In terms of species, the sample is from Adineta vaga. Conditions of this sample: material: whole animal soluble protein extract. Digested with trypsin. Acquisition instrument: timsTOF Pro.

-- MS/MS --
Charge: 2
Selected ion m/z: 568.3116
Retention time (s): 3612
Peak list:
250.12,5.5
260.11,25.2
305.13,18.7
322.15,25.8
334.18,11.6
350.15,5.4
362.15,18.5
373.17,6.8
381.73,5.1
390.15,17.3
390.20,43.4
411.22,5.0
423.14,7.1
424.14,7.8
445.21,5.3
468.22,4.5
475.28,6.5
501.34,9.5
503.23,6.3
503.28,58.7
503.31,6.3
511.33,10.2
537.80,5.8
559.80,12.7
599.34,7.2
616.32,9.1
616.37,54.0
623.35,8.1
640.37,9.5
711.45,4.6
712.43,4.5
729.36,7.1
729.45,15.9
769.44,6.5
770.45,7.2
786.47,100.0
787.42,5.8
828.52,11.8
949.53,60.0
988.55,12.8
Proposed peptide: WYGILLNEK (confidence 99%)
Modifications: none
Molecular formula: C55H82N12O14
Calculated mass: 1134.6073 Da
Error: +1.1 ppm
Intensity explained: 65%
Observed mass: 1134.609 Da
Residues the ladder does not order: N7-K9
Annotation:
m/z 322.15: a2
m/z 334.18: int. YGI
m/z 350.15: b2
m/z 373.17: y3-NH3
m/z 390.20: y3
m/z 475.28: y8++
m/z 503.28: y4
m/z 559.80: precursor-NH3++
m/z 599.34: y5-NH3
m/z 616.37: y5
m/z 711.45: y6-H2O
m/z 712.43: y6-NH3
m/z 729.45: y6
m/z 769.44: y7-NH3
m/z 786.47: y7
m/z 949.53: y8